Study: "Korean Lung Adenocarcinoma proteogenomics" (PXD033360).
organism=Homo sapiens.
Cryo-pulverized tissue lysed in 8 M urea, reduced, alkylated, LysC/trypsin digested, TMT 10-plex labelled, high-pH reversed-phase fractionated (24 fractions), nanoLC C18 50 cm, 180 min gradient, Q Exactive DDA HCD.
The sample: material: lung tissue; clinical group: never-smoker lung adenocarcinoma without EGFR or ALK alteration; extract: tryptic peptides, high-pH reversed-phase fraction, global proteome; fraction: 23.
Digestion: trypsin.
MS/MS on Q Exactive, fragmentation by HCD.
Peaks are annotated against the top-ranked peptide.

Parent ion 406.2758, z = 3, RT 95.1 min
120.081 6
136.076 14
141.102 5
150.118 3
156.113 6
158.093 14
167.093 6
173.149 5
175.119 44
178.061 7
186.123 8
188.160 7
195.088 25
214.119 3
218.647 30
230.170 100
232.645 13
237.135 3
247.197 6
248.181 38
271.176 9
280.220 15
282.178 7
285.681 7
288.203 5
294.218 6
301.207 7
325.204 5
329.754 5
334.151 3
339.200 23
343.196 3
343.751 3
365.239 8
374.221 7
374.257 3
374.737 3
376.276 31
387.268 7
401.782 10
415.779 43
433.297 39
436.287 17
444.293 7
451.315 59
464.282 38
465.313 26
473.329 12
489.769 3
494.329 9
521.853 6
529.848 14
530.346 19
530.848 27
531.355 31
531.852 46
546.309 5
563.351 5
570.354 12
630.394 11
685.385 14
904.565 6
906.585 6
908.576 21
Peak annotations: y1 +R (175.12); y2 +L (288.20); y3 +V (387.27); y4 +G (444.29); y6 +VS (630.39); b1 2+ +[TMT6plex]-K[TMT6plex] (294.22); b2 2+ +V (343.75); b4 2+ +SG (415.78); b5 2+ +V (465.31); b6 2+ +L (521.85); y1-NH3 (158.09); y2-NH3 (271.18); cleaved tag (230.17)
Possible identities:
1) [TMT6plex]-K[TMT6plex]VSGVLR, probability 0.99
Modifications: a TMT 6/10/11-plex tag on the N-terminus and a TMT 6/10/11-plex tag on K1
Formula: C49[13C]8H103N13[15N]2O13
Precursor error: -1.1 ppm
Bonds covered: 6 of 6
Organism: Homo sapiens
Measured neutral mass: 1215.806 Da
Stretches of unproven order: none